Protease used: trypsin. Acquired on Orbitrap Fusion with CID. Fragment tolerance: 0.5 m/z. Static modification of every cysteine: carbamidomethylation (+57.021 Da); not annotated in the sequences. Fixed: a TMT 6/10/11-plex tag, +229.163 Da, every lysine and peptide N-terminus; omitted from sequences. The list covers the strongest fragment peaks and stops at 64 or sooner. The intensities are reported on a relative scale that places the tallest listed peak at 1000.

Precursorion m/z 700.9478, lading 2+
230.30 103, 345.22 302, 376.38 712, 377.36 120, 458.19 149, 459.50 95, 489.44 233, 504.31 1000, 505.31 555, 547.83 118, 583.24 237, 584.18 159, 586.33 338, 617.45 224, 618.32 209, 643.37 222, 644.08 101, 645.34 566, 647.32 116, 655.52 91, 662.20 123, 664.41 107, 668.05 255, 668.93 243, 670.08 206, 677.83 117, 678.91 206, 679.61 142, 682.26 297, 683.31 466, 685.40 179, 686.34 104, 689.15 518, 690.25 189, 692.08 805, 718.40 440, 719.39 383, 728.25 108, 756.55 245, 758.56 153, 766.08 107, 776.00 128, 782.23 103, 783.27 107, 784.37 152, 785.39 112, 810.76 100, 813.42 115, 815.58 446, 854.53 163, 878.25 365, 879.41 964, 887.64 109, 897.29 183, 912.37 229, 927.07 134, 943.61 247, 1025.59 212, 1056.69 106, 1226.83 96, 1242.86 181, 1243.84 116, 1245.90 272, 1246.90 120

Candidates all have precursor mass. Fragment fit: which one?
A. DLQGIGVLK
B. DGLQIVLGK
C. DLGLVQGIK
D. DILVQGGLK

Result: A, DLQGIGVLK. Matched b and y ion counts: 15 for A, 8 for B, 8 for C and 9 for D.

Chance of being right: 99%
Matched peaks: precursor-H2O 2+ 692.08 | y1 376.38 | y4 645.34 | y6 815.58 | b3 586.33 | b1 345.22 | y7 943.61 | b5 756.55 | y2 489.44 | b4 643.37 | b8 1025.59 | y5 758.56 | b2 458.19 | y1 isotope 377.36 | b6 813.42 | y8 1056.69